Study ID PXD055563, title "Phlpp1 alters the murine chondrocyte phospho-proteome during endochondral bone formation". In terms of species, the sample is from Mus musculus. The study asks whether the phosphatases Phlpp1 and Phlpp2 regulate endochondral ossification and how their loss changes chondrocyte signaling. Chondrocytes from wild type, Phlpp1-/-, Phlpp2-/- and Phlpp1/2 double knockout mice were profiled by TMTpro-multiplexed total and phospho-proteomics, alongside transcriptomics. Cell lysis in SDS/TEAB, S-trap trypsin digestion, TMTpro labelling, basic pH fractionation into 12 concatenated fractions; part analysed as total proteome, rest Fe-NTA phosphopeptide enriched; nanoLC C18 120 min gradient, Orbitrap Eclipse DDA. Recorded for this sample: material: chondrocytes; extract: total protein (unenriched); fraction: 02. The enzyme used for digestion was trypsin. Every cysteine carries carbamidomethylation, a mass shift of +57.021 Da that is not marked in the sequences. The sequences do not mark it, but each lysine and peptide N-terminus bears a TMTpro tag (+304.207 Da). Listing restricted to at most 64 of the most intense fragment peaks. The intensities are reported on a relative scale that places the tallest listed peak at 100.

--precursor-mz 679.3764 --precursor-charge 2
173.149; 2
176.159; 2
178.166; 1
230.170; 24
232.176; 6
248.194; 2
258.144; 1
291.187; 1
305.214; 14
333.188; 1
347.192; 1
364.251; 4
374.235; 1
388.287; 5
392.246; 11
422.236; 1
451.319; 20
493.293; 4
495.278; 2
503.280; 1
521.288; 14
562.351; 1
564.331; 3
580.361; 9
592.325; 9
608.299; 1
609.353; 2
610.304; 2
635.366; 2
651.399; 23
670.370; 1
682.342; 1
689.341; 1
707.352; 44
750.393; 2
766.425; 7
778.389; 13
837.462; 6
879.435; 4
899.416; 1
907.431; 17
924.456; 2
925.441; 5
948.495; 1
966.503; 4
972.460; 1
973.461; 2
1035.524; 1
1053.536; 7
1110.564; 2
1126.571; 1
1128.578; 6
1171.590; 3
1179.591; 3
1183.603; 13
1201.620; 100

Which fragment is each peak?
305.21 (intact tag) | 364.25 (a1) | 392.25 (b1) | 451.32 (y1) | 493.29 (a2) | 503.28 (b2-H2O) | 521.29 (b2) | 562.35 (y2-H2O) | 564.33 (a3) | 580.36 (y2) | 592.33 (b3) | 651.40 (y3) | 670.37 (precursor-H2O++) | 689.34 (b4-H2O) | 707.35 (b4) | 750.39 (a5) | 766.43 (y4) | 778.39 (b5) | 837.46 (y5) | 879.44 (a6) | 907.43 (b6) | 948.50 (y6-H2O) | 966.50 (y6)

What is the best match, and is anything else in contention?
SEADAEK - 99%

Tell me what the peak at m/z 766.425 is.
m/z 766.425 represents y4, namely the last 4 residues (DAEK), charge 1+.

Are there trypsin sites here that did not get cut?
Zero.

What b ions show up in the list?
b1, b2, b3, b4, b5 and b6.